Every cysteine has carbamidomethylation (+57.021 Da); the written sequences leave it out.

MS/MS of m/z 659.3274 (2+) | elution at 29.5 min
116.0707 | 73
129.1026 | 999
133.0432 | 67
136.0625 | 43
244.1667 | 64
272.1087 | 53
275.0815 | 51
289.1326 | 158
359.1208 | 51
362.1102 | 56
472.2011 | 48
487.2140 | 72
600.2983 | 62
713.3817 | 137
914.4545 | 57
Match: KNEDILSNCKP
ID confidence: 0.99
Alternative assignments: none found
Modifications: only the fixed ones | Calculated monoisotopic mass: 1316.6395 Da | Precursor mass error: +0.6 ppm | Matched intensity: 35% | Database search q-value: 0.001 | Precursor neutral mass: 1316.640 Da
Peak labels:
| m/z | ion |
|---|---|
| 116.0707 | y1 +P |
| 244.1667 | y2 +K |
| 487.2140 | b4 |
| 600.2983 | b5 +I |
| 713.3817 | b6 +L |
| 914.4545 | b8 +SN |
| 359.1208 | int(NED) |
| 362.1102 | int(SNC) |
| 472.2011 | int(NEDI) |
| 133.0432 | imm(C(cam)) |

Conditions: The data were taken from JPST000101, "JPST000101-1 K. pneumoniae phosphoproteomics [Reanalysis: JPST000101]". This sample is of Klebsiella pneumoniae origin. Experimental condition: extract: phosphopeptide enrichment. Digested with trypsin. Run on TripleTOF 5600.